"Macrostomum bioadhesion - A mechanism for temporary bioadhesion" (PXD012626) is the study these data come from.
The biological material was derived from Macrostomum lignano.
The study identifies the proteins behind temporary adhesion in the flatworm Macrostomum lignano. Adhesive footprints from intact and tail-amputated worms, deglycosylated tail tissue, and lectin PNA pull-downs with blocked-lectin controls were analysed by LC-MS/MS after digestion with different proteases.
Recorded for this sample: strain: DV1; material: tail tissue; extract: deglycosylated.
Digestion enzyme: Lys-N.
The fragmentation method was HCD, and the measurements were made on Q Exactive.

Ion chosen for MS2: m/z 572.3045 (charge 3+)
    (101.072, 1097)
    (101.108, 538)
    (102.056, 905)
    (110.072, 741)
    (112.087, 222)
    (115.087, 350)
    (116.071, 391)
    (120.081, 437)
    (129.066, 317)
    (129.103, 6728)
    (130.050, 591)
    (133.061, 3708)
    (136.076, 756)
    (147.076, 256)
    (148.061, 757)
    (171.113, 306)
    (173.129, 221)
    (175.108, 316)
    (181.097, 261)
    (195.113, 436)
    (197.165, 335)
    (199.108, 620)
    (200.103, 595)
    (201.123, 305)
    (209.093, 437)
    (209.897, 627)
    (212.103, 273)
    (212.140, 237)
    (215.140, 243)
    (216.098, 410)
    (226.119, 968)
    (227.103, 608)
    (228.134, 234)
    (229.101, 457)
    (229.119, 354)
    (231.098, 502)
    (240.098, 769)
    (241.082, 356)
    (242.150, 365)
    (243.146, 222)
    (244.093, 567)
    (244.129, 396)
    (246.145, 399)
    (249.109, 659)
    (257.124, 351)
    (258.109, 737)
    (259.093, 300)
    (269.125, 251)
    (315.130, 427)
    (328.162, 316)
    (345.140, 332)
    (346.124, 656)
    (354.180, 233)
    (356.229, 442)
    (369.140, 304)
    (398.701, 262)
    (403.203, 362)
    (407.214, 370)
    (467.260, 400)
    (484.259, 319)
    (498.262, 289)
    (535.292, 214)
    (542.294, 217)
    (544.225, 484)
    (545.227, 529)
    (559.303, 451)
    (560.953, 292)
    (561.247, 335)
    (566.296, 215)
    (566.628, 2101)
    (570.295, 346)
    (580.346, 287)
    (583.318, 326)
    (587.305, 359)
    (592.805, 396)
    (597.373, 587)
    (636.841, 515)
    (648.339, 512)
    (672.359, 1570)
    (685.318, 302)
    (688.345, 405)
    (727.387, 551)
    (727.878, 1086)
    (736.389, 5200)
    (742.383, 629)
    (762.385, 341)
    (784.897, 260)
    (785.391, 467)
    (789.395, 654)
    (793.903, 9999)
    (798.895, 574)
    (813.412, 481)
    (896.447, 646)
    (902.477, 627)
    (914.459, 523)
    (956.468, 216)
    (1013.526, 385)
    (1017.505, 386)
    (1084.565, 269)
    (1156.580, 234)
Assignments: 175.108 -> y2 +VG | 403.203 -> y4 +PM | 559.303 -> y5 +R | 688.345 -> y6 +E | 789.395 -> y7 +T | 902.477 -> y8 +L | 1017.505 -> y9 +D | 587.305 -> y10^2+ +R | 636.841 -> y11^2+ +V | 672.359 -> y12^2+ +A | 736.389 -> y13^2+ +Q | 793.903 -> y14^2+ +D | 244.129 -> b2 +KD | 542.294 -> b5 +QAV | 407.214 -> b7^2+ +RD | 727.387 -> y13-H2O^2+ | 727.878 -> y13-NH3^2+ | 784.897 -> y14-H2O^2+ | 785.391 -> y14-NH3^2+ | 226.119 -> b2-H2O | 227.103 -> b2-NH3 | 354.180 -> b3-H2O | 398.701 -> b7-NH3^2+ | 648.339 -> b11-NH3^2+ | 762.385 -> b13-NH3^2+ | 101.108 -> a1 | 566.296 -> precursor-H2O^3+ | 566.628 -> precursor-NH3^3+ | 171.113 -> int(AV) | 200.103 -> int(QA) | 201.123 -> int(DL-CO) | 215.140 -> int(LT) | 216.098 -> int(DQ-CO) | 229.101 -> int(PM) | 229.119 -> int(DL) | 231.098 -> int(TE) | 244.093 -> int(DQ) | 315.130 -> int(DQA) | 101.072 -> immonium Q | 102.056 -> immonium E | 112.087 -> immonium R-NH3
Putative peptide: KDQAVRDLTERPMVG [99%]
Chemical formula: C71H123N23O24S
Theoretical neutral mass: 1713.8832 Da
Error: +4.9 ppm
Precursor neutral mass: 1713.892 Da